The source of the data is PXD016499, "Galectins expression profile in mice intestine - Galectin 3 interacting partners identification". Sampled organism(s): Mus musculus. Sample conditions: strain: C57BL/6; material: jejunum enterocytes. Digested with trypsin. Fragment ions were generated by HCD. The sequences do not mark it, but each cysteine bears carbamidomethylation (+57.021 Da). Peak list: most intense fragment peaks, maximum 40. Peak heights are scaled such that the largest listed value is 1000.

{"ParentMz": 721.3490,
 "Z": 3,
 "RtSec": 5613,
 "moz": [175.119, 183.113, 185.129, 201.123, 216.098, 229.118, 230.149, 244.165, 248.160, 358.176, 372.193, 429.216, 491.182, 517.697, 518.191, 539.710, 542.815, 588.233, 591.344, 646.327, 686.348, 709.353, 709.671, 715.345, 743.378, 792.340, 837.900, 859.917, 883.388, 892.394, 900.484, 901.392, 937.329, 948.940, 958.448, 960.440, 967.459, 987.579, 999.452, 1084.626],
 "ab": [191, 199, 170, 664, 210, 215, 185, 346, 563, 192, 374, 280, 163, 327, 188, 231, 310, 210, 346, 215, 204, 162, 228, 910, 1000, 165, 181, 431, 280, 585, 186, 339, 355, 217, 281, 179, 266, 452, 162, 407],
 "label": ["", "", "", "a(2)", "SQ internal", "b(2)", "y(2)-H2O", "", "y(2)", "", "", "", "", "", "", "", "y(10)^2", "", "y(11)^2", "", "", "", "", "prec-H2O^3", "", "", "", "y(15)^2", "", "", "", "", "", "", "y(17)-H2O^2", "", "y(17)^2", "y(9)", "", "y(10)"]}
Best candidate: EVSQPDWTPPPEVTLSLTK with a calcium ion in place of two protons (+37.947 Da); the site is not settled, 40% / another sequence or form, 60%
Measured neutral mass: 2161.025 Da